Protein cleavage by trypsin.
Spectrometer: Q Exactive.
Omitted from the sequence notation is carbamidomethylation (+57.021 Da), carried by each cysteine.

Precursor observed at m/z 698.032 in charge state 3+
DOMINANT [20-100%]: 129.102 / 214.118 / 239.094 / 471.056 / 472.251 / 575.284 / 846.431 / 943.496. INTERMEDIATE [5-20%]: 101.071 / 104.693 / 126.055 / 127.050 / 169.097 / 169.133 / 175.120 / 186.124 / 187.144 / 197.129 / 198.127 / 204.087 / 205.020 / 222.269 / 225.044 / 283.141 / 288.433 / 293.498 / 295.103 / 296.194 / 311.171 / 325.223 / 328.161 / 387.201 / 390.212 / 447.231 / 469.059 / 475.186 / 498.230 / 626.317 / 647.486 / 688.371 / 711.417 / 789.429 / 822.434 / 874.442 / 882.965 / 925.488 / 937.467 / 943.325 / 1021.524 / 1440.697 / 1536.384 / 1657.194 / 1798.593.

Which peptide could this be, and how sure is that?
GGVNPVKPGTNQPGTLQGGGTR (prob. 99%)

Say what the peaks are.
- 943.496: y10
- 214.118: b3
- 575.284: y6
- 846.431: y9
- 472.251: y10++
- 688.371: y7
- 447.231: y5
- 1021.524: b11
- 283.141: int QPG
- 325.223: int PVK
- 498.230: int PGTNQ
- 328.161: b4
- 882.965: y18++
- 101.071: imm(Q)
- 311.171: int VNP
- 925.488: y10-H2O
- 789.429: y8
- 1440.697: y15
- 874.442: y18-NH3++
- 169.133: int PV-CO
- 390.212: y4
- 175.120: y1
- 186.124: a3
- 197.129: int PV

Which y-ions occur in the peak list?
y1, y4, y5, y6, y7, y8, y9, y10, y15 and y18.

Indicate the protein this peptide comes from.
Uncharacterized protein (LOC112290072, A0A2K1L8U0, Physcomitrium patens), residues 57 to 78.